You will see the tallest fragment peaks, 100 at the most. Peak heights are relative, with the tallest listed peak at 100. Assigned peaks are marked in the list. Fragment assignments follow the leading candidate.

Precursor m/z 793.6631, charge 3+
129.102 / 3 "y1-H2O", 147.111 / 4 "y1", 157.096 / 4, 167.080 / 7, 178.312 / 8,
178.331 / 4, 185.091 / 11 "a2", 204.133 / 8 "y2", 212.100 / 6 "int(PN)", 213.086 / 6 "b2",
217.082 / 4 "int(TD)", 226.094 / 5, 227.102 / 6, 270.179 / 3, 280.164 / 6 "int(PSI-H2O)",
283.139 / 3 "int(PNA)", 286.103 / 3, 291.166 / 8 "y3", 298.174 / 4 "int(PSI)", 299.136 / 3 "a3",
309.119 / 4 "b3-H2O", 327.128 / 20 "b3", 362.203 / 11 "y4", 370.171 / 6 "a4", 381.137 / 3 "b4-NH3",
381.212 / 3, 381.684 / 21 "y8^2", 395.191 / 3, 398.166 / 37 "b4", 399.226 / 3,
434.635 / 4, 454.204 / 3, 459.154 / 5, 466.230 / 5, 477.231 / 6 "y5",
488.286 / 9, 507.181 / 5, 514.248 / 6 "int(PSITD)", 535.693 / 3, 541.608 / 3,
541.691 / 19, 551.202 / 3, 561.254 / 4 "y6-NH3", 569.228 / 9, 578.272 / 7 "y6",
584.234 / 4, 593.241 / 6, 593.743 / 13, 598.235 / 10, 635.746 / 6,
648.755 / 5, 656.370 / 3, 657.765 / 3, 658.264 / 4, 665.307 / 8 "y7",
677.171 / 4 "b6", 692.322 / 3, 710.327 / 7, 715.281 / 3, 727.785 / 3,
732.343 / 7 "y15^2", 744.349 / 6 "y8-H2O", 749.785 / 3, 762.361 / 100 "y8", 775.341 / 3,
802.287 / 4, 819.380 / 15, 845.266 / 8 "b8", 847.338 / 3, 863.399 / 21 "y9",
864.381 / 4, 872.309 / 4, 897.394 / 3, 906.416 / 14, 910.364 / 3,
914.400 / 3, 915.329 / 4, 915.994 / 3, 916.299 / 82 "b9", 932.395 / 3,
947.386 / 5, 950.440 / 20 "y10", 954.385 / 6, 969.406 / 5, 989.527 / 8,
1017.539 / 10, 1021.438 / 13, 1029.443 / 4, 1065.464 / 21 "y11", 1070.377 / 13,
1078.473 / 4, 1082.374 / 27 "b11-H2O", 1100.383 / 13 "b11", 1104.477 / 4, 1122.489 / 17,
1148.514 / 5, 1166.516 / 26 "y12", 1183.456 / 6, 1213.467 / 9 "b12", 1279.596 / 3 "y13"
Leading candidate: DPNAPEPAAPSITDSTPSTDASGK and an iron(III) ion in place of three protons (+52.911 Da), position not fixed by the fragments
Conf.: 0.90

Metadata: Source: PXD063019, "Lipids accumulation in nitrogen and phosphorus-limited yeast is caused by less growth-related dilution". The study covers Yarrowia lipolytica and Rhodotorula toruloides. Conditions of this sample: strain: IFO0880; material: cells; method: label-free data-dependent acquisition, Orbitrap Fusion Lumos. The digest was prepared with trypsin. The data were collected using HCD fragmentation.